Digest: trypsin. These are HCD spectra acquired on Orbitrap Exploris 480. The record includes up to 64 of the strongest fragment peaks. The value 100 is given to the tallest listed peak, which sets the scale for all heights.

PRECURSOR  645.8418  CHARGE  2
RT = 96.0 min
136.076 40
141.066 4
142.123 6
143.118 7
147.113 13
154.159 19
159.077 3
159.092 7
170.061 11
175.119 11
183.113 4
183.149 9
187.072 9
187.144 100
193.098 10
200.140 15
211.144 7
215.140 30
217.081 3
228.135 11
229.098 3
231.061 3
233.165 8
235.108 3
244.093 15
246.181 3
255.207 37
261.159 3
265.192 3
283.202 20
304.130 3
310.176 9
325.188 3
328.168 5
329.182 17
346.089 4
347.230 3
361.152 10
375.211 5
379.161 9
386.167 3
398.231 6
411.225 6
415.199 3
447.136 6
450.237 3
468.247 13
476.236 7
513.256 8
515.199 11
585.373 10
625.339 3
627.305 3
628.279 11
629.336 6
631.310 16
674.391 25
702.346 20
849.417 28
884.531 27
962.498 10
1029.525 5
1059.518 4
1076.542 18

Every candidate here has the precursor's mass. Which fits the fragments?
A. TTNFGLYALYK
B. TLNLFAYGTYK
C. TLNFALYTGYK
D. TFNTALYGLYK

B = TLNLFAYGTYK. Count of matched b and y ions: 3 for A, 11 for B, 8 for C and 2 for D.

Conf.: 99%
Marked peaks:
y1 +K 147.113
y2 +Y 310.176
y3 +T 411.225
y4 +G 468.247
y5 +Y 631.310
y6 +A 702.346
y7 +F 849.417
y8 +L 962.498
y9 +N 1076.542
b2 +TL 215.140
b3 +N 329.182
y4-18 450.237
y9-17 1059.518
a2 187.144
internal-GT-18 141.066
internal-GT 159.077
internal-LN-28 200.140
internal-LN 228.135
internal-LF-28 233.165
internal-AY 235.108
internal-LF 261.159
imm. Y 136.076